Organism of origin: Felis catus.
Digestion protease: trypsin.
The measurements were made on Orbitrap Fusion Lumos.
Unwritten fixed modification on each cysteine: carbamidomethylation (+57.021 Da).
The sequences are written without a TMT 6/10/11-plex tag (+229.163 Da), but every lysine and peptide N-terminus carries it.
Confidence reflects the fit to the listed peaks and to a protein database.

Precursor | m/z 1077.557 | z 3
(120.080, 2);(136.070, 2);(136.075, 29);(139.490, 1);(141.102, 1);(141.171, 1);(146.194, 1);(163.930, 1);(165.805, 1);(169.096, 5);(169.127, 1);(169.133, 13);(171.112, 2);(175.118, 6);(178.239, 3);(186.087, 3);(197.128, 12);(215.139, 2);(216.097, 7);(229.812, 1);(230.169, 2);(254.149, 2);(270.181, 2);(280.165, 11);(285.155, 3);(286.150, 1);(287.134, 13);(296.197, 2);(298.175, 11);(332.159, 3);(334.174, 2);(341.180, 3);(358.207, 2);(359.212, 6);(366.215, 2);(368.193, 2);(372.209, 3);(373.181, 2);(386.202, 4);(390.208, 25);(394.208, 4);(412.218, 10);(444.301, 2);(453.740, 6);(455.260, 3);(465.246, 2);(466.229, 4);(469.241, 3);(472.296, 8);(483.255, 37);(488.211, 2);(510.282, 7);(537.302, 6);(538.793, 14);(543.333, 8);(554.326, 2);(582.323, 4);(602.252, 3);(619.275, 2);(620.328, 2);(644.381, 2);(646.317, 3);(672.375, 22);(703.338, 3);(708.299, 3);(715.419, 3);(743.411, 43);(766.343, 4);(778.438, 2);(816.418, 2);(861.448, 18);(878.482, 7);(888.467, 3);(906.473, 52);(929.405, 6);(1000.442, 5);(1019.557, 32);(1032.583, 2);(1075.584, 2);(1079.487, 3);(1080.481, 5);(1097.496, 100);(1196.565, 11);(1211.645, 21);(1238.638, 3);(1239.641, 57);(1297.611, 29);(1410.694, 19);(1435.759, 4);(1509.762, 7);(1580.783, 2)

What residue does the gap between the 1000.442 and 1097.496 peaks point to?
Between the peaks lies a gap of 97.054, matching proline (P), for which the residue mass is 97.053.

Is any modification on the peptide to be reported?
No, none.

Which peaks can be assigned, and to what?
175.118 [y1]; 390.208 [y3]; 619.275 [y5]; 766.343 [y6]; 929.405 [y7]; 1000.442 [y8]; 1097.496 [y9]; 1196.565 [y10]; 1297.611 [y11]; 1410.694 [y12]; 1509.762 [y13]; 359.212 [b1]; 472.296 [b2]; 543.333 [b3]; 672.375 [b4]; 743.411 [b5]; 906.473 [b6]; 1019.557 [b7]; 1239.641 [b9]; 1435.759 [b11]; 286.150 [y2-NH3]; 373.181 [y3-NH3]; 488.211 [y4-NH3]; 602.252 [y5-NH3]; 1079.487 [y9-H2O]; 888.467 [b6-H2O]; 444.301 [a2]; 644.381 [a4]; 715.419 [a5]; 878.482 [a6]; 1211.645 [a9]; 141.102 [int. PA-CO]; 169.096 [int. PA]; 169.133 [int. PV-CO]; 171.112 [int. LG]; 186.087 [int. NA]; 197.128 [int. PV]; 215.139 [int. IT]; 216.097 [int. TN]; 280.165 [int. PVT-H2O]; 285.155 [int. NAV]; 287.134 [int. TNA]; 298.175 [int. PVT]; 332.159 [int. PAY]; 334.174 [int. YLG]; 386.202 [int. VTNA]; 412.218 [int. PVTN]; 483.255 [int. PVTNA]; 582.323 [int. PVTNAV]; 708.299 [int. PAYFND]; 120.080 [immonium F]; 136.075 [immonium Y]; 230.169 [tag ion]

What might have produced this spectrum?
EIAEAYLGYPVTNAVITVPAYFNDSQR - 0.99